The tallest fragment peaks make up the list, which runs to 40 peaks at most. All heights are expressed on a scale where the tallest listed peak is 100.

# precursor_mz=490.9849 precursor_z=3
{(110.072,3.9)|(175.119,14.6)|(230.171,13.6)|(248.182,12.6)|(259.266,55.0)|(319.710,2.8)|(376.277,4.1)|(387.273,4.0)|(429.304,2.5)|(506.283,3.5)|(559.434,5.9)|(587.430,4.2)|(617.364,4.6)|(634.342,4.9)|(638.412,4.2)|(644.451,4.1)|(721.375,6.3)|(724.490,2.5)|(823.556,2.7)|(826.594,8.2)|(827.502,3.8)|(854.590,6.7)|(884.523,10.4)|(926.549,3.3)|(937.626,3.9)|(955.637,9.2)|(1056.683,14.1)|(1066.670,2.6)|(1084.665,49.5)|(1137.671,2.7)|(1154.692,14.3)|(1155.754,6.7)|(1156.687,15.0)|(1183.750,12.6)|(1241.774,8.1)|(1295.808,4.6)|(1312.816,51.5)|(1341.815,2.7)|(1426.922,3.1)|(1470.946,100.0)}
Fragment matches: y1 (175.119) | cleaved tag (230.171) | y3 (387.273) | a1 (559.434) | b1 (587.430) | y5 (617.364) | b2 (644.451) | a4 (826.594) | y7 (827.502) | b4 (854.590) | y8 (884.523) | b5-H2O (937.626) | b5 (955.637) | b6-H2O (1066.670) | a7 (1155.754) | b7 (1183.750) | parent (1470.946)
Interpretation: [TMT6plex]-K[TMT6plex]GPITEVLR
Conf.: 0.99
PTMs: a TMT 6/10/11-plex tag on the N-terminus and a TMT 6/10/11-plex tag on K1
Monoisotopic mass: 1469.9335 Da
Matched intensity: 44%
Protein match: Phenylalanine--tRNA ligase alpha subunit (pheS, P17921)
Taxon: Bacillus subtilis
Precursor neutral mass: 1469.933 Da
Order taken from the database: P3-I4

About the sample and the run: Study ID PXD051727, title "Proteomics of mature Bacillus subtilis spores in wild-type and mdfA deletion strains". Sample source (organism): Bacillus subtilis PY79. Conditions of this sample: strain: PY79; material: mature spores; extract: high pH reversed-phase peptide fraction; fraction: 6. The digesting enzyme was trypsin. Instrument = Orbitrap Fusion.